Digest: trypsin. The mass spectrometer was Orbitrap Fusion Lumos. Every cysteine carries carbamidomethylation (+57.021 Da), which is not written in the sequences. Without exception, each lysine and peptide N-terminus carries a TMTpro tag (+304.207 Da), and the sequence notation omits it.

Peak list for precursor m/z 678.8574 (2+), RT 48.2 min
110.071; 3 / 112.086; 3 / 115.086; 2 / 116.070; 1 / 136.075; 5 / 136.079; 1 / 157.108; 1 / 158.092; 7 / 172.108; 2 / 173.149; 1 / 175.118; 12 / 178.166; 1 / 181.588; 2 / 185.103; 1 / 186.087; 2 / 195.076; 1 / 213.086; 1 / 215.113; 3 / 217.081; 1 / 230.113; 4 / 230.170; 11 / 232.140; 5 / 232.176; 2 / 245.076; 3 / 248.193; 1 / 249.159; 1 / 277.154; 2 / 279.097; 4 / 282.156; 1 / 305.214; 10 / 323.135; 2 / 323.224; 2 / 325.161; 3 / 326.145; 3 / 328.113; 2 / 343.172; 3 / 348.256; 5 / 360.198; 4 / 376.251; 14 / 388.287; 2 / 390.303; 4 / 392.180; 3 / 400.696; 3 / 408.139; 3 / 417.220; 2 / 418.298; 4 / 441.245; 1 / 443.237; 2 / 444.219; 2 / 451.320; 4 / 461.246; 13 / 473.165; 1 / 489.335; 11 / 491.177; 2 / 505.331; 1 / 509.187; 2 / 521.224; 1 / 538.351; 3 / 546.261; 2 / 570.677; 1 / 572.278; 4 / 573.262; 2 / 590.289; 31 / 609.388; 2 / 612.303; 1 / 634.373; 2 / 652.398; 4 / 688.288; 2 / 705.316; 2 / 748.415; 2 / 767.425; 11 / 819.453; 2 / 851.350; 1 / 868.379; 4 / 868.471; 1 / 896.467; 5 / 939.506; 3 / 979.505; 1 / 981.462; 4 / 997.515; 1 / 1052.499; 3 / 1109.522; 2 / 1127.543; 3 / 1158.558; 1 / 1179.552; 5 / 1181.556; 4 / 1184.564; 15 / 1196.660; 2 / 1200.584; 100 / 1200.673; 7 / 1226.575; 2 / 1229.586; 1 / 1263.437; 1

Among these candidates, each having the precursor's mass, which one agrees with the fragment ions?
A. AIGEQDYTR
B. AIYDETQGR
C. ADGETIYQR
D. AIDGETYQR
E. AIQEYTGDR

Option B. The number of matched b and y ions is 5 for A, 14 for B, 3 for C, 5 for D and 5 for E.

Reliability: 0.99
Fragment assignments: 112.09 Imm-R-NH3; 136.08 Imm-Y; 157.11 y1-H2O; 158.09 y1-NH3; 175.12 y1; 215.11 y2-NH3; 232.14 y2; 305.21 cleaved tag; 343.17 y3-NH3; 348.26 a1; 360.20 y3; 376.25 b1; 392.18 internal-IYD; 408.14 internal-YDE; 443.24 y4-H2O; 444.22 y4-NH3; 461.25 y4; 489.34 b2; 509.19 internal-YDET; 521.22 internal-IYDE; 572.28 y5-H2O; 573.26 y5-NH3; 590.29 y5; 652.40 b3; 688.29 y6-NH3; 705.32 y6; 767.43 b4; 851.35 y7-NH3; 868.38 y7; 868.47 a5; 896.47 b5; 979.51 b6-H2O; 981.46 y8; 997.52 b6